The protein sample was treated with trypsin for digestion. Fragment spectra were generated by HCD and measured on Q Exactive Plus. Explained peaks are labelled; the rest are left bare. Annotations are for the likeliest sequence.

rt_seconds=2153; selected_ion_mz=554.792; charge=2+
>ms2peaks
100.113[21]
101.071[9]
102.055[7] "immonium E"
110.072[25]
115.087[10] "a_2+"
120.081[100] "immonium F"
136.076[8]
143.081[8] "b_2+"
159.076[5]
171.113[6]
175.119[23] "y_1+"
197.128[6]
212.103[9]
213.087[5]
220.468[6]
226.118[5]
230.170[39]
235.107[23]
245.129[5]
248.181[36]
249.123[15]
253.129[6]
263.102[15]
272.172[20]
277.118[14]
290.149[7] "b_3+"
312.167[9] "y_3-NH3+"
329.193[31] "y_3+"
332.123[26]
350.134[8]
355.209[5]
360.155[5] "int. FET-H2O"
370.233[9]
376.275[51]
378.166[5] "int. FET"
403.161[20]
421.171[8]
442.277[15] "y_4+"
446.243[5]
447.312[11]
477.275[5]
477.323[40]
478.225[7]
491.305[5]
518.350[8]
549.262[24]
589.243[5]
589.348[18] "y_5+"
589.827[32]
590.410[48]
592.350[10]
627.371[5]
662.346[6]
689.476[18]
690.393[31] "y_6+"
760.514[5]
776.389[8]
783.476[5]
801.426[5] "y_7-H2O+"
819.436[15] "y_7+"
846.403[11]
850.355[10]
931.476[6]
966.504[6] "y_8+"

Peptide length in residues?
10 residues in total.

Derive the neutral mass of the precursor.
The neutral mass is 1107.569 Da, from (m/z − 1.00728) × 2.

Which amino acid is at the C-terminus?
R (arginine).

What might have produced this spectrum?
AAFETFLPGR, 0.99

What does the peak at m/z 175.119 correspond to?
It is y_1+ at m/z 175.119: the last residue (R), charge 1+.

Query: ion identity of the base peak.
The signal at m/z 120.081 is annotated immonium F: the immonium ion of phenylalanine.

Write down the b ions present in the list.
b2 and b3.

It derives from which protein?
Anaerobic glycerol-3-phosphate dehydrogenase subunit B (E8L03_18760, A0ABX6NN02), residues 281 to 290 (shared; other genes: 1).